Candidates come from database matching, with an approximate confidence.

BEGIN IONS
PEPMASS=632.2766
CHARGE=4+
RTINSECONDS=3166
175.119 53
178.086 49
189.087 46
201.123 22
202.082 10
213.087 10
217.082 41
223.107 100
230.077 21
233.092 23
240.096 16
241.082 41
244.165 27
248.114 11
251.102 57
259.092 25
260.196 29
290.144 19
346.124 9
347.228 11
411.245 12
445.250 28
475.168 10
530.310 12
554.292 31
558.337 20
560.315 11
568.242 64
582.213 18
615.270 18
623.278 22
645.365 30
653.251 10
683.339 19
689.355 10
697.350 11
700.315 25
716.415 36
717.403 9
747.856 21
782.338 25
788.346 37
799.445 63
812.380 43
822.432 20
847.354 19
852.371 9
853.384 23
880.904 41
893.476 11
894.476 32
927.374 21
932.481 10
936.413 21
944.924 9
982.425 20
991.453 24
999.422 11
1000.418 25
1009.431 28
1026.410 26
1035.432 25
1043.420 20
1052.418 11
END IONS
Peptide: YSEEEQHEEEEERPTNYSIK
Estimated probability: 99%
Mods: none
Formula: C106H156N28O44
Monoisotopic mass: 2525.0830 Da
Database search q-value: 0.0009
Protein match: Adenomatous polyposis coli protein (Apc, Q61315)
Location: 1145-1164
Taxon: Mus musculus
Residues whose order the peaks leave open: E3-Q6, E12-R13, P14-Y17, I19-K20
Matched peaks:
y_2 +IK: 260.196
y_3 +S: 347.228
y_7: 822.432
y_9(2+) +ER: 554.292
y_11(2+) +EE: 683.339
y_12(2+) +E: 747.856
y_13(2+) +E: 812.380
y_14(2+) +H: 880.904
y_19(3+): 788.346
b_2 +YS: 251.102
b_2-H2O: 233.092
a_2: 223.107
internal SEE: 346.124
internal SEEE: 475.168

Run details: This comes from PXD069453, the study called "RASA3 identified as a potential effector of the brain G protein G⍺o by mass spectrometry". The sample was prepared from Mus musculus. The sample: material: whole brain lysate immunoprecipitate; treatment: anti-Gαo IP, GDP; dose: 100 µM nucleotide; extract: gel plug in-gel tryptic digest. Digest: trypsin. Mass spectrometer: Q Exactive Plus.